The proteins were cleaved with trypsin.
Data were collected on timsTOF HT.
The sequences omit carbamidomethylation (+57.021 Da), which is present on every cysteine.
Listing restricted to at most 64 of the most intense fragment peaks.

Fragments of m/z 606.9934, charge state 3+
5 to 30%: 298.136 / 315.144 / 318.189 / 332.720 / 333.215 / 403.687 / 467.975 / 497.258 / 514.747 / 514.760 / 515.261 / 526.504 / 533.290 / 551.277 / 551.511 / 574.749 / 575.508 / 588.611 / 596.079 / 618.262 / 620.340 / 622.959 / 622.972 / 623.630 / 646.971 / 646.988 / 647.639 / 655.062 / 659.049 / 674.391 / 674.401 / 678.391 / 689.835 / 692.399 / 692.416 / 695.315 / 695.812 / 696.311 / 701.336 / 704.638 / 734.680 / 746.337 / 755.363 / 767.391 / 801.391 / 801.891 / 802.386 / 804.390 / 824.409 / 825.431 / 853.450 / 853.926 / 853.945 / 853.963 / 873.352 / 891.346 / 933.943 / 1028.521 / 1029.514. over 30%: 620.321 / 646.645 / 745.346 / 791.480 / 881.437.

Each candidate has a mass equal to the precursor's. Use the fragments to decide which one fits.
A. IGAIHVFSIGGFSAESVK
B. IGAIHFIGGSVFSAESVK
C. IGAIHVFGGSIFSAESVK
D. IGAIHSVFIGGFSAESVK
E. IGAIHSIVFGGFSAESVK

(E)
In terms of matched b and y ions, the counts are 7 for A, 5 for B, 5 for C, 8 for D and 11 for E.

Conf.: almost certain, 99%
Fragment matches: {"y3": 333.22, "y5": 533.29, "y6": 620.32, "y7": 767.39, "y8": 824.41, "y9": 881.44, "y10": 1028.52, "y10++": 514.76, "y17++": 853.45, "b7": 692.42, "b8": 791.48, "b7-H2O": 674.40, "y17++ iso1": 853.95}